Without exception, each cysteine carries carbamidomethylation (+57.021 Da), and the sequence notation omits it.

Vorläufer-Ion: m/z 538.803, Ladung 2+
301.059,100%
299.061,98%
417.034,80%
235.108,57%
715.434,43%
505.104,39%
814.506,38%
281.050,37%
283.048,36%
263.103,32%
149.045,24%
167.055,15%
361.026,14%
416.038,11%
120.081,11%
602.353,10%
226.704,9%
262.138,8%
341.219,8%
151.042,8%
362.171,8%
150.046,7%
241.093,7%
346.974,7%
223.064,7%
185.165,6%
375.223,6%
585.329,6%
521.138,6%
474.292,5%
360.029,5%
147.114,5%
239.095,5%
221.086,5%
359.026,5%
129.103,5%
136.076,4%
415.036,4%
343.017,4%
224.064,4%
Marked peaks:
imm F 120.08
y1-H2O 129.10
y1 147.11
a2 235.11
y2 262.14
b2 263.10
VIQ internal 341.22
b3 362.17
y3 375.22
y4 474.29
y5-NH3 585.33
y5 602.35
y6 715.43
y7 814.51
Proposed peptide: DFVIQVLDK
Match confidence: 99%
Next best: none close
PTMs: none | Molecular formula: C50H81N11O15 | Calculated monoisotopic mass: 1075.5914 Da | From protein: E3 ubiquitin-protein ligase HERC2 (HERC2, O95714) | Position in protein: 4740-4748 | Residues the ladder does not order: D1-F2

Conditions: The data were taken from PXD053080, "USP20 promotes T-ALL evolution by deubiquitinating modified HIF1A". The origin of the sample is Homo sapiens. The sample: material: cell lysate immunoprecipitate; genotype: USP20-Flag overexpression; treatment: anti-Flag (USP20-Flag) pull-down. Enzyme: trypsin. The peptides were measured on Orbitrap Exploris 480. Charge deconvolution was applied to those fragments whose charge was readable.